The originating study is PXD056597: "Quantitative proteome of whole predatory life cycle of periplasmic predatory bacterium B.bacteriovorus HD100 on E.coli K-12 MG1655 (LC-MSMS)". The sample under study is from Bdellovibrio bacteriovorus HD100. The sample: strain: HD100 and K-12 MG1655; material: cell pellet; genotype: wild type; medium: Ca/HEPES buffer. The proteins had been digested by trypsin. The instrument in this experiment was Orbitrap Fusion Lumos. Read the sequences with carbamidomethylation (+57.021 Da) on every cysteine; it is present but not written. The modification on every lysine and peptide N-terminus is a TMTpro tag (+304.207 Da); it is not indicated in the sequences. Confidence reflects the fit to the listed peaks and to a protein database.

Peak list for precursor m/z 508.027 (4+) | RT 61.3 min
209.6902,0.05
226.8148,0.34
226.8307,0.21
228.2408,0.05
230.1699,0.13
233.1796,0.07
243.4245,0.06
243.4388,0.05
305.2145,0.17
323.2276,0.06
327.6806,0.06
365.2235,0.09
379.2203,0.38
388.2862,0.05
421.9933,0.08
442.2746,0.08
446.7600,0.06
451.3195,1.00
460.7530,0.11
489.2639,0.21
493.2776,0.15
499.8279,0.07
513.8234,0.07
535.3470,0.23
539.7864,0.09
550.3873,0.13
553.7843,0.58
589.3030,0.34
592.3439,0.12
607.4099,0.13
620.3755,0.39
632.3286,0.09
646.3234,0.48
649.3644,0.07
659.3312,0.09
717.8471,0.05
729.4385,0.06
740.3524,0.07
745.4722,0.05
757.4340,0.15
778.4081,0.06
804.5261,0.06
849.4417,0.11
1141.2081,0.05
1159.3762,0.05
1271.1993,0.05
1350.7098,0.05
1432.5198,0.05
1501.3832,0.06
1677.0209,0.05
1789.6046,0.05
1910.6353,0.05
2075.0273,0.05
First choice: MALHYGEANMGVK
How sure: 99%
Other contenders: none in contention
PTMs: only the fixed ones
Theoretical neutral mass: 2028.0782 Da
Matched intensity: 56%
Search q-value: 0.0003
Organism: Bdellovibrio bacteriovorus
Order not fixed by the main ion series: M1-L3
Ions assigned: 305.21: cleaved tag, 379.22: b4++, 451.32: y1, 460.75: b5++, 489.26: b6++, 550.39: y2, 553.78: b7++, 589.30: b8++, 607.41: y3, 620.38: b3, 646.32: b9++, 729.44: a4, 740.35: b11++, 757.43: b4